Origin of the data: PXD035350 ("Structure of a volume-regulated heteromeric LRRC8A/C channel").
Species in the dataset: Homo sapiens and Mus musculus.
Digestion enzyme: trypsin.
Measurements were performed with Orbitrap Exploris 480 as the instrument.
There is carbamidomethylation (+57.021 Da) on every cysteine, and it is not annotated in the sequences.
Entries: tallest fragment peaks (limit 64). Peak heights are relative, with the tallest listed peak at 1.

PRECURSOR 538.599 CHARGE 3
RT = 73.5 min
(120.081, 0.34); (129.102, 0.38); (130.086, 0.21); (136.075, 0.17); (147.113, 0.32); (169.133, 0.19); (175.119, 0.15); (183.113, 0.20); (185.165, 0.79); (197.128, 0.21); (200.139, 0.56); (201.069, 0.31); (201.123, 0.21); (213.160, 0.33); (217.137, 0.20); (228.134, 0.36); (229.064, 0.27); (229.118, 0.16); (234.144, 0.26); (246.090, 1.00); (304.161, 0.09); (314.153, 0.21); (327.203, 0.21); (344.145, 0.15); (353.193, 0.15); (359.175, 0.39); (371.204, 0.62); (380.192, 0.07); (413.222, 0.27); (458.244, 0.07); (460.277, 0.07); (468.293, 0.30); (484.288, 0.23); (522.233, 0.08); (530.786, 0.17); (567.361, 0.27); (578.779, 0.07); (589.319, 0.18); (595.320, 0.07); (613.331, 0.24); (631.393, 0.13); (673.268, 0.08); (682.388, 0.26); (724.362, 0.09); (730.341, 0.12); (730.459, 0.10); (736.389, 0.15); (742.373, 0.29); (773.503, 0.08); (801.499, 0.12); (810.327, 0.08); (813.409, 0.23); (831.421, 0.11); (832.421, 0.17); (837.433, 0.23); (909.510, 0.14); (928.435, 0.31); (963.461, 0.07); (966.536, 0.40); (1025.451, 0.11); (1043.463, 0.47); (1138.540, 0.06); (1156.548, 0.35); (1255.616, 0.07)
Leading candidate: MNLVLDDAEEIHSK
Reliability: 99%
Elemental formula: C68H112N18O25S
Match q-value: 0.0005
Order not fixed by the main ion series: M1-N2
Ions assigned: 129.10 y1-H2O; 130.09 y1-NH3; 147.11 y1; 185.17 int. LV-CO; 200.14 int. NL-CO; 201.12 int. LD-CO; 213.16 int. LV; 228.13 int. NL; 229.06 b2-NH3; 229.12 int. LD; 234.14 y2; 246.09 b2; 327.20 int. NLV; 344.15 int. LDD; 353.19 y3-H2O; 359.18 b3; 371.20 y3; 380.19 int. EIH; 458.24 b4; 484.29 y4; 522.23 y9^2+; 578.78 y10^2+; 595.32 y5-H2O; 613.33 y5; 724.36 y6-H2O; 742.37 y6; 813.41 y7; 928.44 y8; 1025.45 y9-H2O; 1043.46 y9; 1138.54 y10-H2O; 1156.55 y10; 1255.62 y11